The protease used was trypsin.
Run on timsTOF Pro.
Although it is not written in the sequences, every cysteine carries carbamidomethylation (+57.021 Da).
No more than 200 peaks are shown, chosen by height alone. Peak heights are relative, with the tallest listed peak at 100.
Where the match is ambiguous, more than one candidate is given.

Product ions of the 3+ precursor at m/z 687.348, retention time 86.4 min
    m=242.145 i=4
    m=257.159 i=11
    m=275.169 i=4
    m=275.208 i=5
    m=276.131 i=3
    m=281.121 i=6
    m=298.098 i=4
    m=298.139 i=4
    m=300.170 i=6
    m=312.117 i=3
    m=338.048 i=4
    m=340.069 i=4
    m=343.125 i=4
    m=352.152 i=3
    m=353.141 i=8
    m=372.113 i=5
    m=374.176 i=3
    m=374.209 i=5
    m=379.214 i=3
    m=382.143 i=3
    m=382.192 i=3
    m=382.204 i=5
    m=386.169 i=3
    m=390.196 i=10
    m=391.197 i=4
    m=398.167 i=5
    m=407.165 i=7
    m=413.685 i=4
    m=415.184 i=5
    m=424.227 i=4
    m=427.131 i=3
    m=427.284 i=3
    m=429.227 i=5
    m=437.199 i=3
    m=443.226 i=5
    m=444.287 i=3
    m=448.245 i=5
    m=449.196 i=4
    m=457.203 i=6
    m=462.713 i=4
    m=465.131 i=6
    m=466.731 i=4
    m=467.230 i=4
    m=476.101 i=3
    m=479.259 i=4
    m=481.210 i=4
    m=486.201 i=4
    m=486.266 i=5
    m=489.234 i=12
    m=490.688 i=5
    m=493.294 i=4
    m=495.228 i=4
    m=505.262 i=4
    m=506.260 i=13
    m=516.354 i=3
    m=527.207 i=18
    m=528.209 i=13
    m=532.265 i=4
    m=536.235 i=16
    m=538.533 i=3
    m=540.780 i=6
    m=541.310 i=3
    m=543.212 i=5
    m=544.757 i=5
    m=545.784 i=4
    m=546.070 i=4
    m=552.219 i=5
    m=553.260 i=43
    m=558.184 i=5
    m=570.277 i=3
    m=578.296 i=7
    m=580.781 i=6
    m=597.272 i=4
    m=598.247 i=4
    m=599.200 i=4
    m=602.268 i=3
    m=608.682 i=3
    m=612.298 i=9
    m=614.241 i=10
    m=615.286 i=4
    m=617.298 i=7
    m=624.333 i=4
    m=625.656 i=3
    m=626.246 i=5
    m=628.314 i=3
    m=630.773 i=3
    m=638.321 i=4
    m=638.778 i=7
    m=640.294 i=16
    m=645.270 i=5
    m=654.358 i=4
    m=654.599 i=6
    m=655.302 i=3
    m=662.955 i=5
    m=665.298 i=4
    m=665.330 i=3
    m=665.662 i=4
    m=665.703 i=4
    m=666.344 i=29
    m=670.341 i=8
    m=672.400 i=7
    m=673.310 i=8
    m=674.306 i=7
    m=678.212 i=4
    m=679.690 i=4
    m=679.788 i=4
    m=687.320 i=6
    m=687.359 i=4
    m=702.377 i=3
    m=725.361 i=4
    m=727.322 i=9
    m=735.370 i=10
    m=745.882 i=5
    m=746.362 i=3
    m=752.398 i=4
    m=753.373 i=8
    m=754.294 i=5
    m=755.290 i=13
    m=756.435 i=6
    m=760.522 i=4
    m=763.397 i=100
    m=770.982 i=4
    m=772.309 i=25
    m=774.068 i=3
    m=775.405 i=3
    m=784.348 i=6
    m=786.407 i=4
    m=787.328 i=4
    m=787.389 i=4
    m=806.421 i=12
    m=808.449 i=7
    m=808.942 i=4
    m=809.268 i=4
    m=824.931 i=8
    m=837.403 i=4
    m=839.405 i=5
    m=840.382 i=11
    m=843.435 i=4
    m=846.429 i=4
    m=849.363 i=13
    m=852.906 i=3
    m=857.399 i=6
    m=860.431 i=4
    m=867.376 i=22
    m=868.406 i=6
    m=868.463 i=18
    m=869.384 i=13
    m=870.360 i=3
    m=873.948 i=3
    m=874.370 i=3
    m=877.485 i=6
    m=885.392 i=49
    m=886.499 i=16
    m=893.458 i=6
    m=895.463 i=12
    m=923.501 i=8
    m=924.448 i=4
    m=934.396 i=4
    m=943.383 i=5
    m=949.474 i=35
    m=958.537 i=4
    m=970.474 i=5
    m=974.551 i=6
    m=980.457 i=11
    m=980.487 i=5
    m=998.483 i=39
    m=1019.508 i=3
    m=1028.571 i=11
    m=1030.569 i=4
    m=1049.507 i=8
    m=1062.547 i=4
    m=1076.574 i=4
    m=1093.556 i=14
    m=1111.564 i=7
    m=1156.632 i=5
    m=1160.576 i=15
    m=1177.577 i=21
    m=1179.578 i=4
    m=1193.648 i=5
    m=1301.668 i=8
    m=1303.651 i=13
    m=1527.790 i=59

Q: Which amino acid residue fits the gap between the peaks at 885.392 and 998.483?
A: That is a gap of 113.091, so it matches leucine or isoleucine (L/I) (residue mass 113.084).

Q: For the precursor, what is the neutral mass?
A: From (m/z − 1.00728) × 3 we get 2059.022 Da.

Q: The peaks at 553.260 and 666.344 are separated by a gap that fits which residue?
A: Spacing 113.084 -> leucine or isoleucine (L/I), residue mass 113.084.

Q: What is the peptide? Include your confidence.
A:
1. TGSPNGEELILWPLYDQK (confidence 99%)

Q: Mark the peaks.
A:
* 275.169 = y2
* 390.196 = y3
* 553.260 = y4
* 666.344 = y5
* 763.397 = y6
* 382.204 = y6++
* 949.474 = y7
* 457.203 = b5
* 772.309 = b8
* 885.392 = b9
* 998.483 = b10
* 1111.564 = b11
* 257.159 = y2-H2O
* 536.235 = y4-NH3
* 466.731 = y7-NH3++
* 626.246 = b7-NH3
* 754.294 = b8-H2O
* 867.376 = b9-H2O
* 980.457 = b10-H2O
* 1093.556 = b11-H2O
* 857.399 = a9
* 374.209 = int. PLY
* 398.167 = int. PNGE
* 489.234 = int. PLYD
* 527.207 = int. PNGEE
* 640.294 = int. PNGEEL
* 391.197 = y3 13C
* 467.230 = y7-NH3++ 13C
* 528.209 = int. PNGEE 13C